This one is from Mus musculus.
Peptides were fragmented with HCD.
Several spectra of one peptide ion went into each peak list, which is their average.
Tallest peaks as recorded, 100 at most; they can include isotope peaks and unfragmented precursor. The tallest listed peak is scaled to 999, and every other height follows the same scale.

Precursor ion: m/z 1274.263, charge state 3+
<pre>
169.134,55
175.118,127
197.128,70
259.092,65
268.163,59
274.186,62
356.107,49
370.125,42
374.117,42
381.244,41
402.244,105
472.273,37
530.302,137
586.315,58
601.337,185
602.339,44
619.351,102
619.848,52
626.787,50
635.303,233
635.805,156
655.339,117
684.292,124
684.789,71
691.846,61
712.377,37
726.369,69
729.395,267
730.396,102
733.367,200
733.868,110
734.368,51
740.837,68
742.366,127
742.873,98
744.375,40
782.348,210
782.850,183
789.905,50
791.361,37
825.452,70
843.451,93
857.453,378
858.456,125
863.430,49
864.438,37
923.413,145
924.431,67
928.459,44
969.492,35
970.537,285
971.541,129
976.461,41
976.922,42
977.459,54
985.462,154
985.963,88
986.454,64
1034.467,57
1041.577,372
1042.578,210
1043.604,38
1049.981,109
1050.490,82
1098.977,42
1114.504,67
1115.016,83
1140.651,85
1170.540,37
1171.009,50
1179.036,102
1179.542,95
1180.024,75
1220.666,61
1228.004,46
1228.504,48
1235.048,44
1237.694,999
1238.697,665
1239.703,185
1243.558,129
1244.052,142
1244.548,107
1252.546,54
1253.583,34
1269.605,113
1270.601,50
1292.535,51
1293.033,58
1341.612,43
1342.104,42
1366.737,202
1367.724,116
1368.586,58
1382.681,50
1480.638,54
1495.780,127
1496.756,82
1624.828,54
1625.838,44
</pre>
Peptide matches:
1. (+144.10)-RGNNSAVGS(+79.97)NADLTIEEDEEEEPVALQQAQQVR (prob. 80%)
2. (+144.10)-RGNNS(+79.97)AVGSNADLTIEEDEEEEPVALQQAQQVR (prob. 20%)
Species: Mus musculus
Labelled peaks (first sequence):
169.134  int(PV-28)
175.118  y(1)
197.128  int(PV)
259.092  int(EE)
268.163  int(PVA)
274.186  y(2)
356.107  int(EED-18)
374.117  int(EED)
381.244  int(PVAL)
402.244  y(3)
472.273  b(3)
530.302  y(4)
586.315  b(4)
601.337  y(5)
602.339  y(5) iso1
619.351  y(11)^2
619.848  y(11)^2 iso1
635.303  b(12)-98^2
635.805  b(12)-98^2 iso1
655.339  b(5)-18
684.292  b(12)^2
684.789  b(12)^2 iso1
691.846  b(13)-98^2
712.377  y(6)-17
726.369  b(6)-18
729.395  y(6)
730.396  y(6) iso1
740.837  b(13)^2
742.366  b(14)-98^2
742.873  b(14)-98^2 iso1
744.375  b(6)
782.348  b(14)-18^2
782.850  b(14)-18^2 iso1
791.361  b(14)^2
843.451  b(7)
857.453  y(7)
858.456  y(7) iso1
863.430  b(16)-98^2
969.492  b(9)-98
970.537  y(8)
971.541  y(8) iso1
985.462  b(18)-98^2
985.963  b(18)-98^2 iso1
986.454  b(18)-98^2 iso2
1041.577  y(9)
1042.578  y(9) iso1
1049.981  b(19)-98^2
1050.490  b(19)-98^2 iso1
1098.977  b(19)^2
1114.504  b(20)-98^2
1115.016  b(20)-98^2 iso1
1140.651  y(10)
1179.036  b(21)-98^2
1179.542  b(21)-98^2 iso1
1180.024  b(21)-98^2 iso2
1220.666  y(11)-17
1228.004  b(21)^2
1228.504  b(21)^2 iso1
1237.694  y(11)
1238.697  y(11) iso1
1239.703  y(11) iso2
1243.558  b(22)-98^2
1244.052  b(22)-98^2 iso1
1244.548  b(22)-98^2 iso2
1252.546  b(11)
1269.605  b(12)-98
1270.601  b(12)-98 iso1
1292.535  b(22)^2
1293.033  b(22)^2 iso1
1341.612  b(24)-98^2
1342.104  b(24)-98^2 iso1
1366.737  y(12)
1367.724  y(12) iso1
1382.681  b(13)-98
1495.780  y(13)
1624.828  y(14)
1625.838  y(14) iso1